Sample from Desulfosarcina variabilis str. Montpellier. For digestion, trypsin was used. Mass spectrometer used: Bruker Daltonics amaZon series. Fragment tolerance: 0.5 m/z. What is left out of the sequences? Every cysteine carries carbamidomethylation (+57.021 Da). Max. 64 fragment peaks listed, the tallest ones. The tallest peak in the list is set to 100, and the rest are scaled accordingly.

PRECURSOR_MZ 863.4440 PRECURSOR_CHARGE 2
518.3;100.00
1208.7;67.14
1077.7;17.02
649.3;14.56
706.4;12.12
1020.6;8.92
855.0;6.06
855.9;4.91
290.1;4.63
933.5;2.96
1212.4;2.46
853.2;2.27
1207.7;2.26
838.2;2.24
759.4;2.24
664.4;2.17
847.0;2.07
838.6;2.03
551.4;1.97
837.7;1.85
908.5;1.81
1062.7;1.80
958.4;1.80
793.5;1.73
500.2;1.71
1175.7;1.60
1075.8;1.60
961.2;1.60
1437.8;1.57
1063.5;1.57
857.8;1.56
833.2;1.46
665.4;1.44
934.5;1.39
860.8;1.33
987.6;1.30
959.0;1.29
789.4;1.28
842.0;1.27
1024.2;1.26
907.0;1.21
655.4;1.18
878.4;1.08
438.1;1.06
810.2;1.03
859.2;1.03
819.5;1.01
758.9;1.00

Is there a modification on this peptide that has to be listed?
Yes. Modification list: cyclisation to pyroglutamate on the N-terminus.

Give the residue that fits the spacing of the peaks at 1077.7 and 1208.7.
Observed 131.0, residue mass 131.0, matched to methionine (M).

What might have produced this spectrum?
[Gln->pyro-Glu]-QVNILLENLGMPMDR [99%]

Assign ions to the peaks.
y_2 at 290.1 | y_4 at 518.3 | y_5 at 649.3 | b_6 at 664.4 | y_6 at 706.4 | b_7 at 793.5 | y_8 at 933.5 | y_8 iso1 at 934.5 | b_9 at 1020.6 | b_10 at 1077.7 | b_11 at 1208.7